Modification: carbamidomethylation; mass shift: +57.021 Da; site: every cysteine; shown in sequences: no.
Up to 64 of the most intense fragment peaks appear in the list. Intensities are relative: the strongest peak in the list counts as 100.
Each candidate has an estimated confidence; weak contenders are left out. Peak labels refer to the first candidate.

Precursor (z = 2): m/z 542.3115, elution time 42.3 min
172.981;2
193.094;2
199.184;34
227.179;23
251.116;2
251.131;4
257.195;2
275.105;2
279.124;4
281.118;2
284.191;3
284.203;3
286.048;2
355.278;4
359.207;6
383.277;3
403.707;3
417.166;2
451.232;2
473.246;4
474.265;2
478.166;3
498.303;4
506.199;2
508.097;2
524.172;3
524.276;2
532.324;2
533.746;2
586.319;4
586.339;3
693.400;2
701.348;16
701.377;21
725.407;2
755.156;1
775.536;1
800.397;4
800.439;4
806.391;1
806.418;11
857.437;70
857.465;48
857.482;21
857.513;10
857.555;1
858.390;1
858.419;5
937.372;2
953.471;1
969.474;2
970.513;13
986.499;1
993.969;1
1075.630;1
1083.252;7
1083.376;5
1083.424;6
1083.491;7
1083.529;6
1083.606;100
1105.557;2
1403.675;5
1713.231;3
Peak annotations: 857.44 y8, 199.18 a2, 227.18 b2, 701.35 y6, 970.51 y9, 359.21 y3, 473.25 y4, 800.44 y7, 586.34 y5, 725.41 b7
Match: IIGVDLNPSR (confidence 0.99)
Mass error: +0.0 ppm
Share of listed intensity explained: 34%
Cleavages seen: 7 of 9
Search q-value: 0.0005
Observed mass: 1082.608 Da

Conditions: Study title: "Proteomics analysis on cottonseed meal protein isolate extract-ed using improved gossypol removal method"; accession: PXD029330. Taxonomy: Gossypium hirsutum. Sample conditions: material: cottonseed meal protein isolate; treatment: gossypol removal (phosphoric acid in ethanol). Protein cleavage by trypsin. Data acquired on TripleTOF 6600.